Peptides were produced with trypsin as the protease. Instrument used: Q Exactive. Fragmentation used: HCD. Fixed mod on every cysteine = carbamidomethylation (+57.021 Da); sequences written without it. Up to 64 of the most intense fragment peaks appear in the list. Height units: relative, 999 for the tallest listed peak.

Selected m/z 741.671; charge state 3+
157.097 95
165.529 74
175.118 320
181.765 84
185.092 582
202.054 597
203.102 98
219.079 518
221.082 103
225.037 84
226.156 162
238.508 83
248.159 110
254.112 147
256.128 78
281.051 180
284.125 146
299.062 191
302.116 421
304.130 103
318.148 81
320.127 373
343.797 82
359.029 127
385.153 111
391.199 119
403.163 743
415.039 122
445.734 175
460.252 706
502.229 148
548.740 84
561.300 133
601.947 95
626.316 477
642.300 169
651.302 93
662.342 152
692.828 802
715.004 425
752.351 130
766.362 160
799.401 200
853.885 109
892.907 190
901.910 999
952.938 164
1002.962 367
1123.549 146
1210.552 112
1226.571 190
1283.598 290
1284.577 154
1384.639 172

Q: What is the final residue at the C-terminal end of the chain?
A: The residue is arginine (R).

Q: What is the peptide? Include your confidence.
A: AM[Oxidation]TTPSSFTGPTNDHTTPSTR
Confidence: 0.99

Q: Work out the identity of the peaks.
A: 157.097 PS-28 internal | 175.118 y1 | 185.092 PS internal | 203.102 TT internal | 219.079 b2 | 256.128 b3-64 | 302.116 b3-18 | 320.127 b3 | 391.199 y7-18(2+) | 403.163 b4-18 | 460.252 y4 | 561.300 y5 | 642.300 y12(2+) | 662.342 y6 | 692.828 y13(2+) | 766.362 y14(2+) | 799.401 y7 | 892.907 y17-18(2+) | 901.910 y17(2+) | 1002.962 y19(2+) | 1226.571 y11 | 1283.598 y12 | 1384.639 y13

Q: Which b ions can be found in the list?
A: b2 and b3.

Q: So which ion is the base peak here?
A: Peak m/z 901.910 -> y17(2+): the last 17 residues (PSSFTGPTNDHTTPSTR), charge 2+.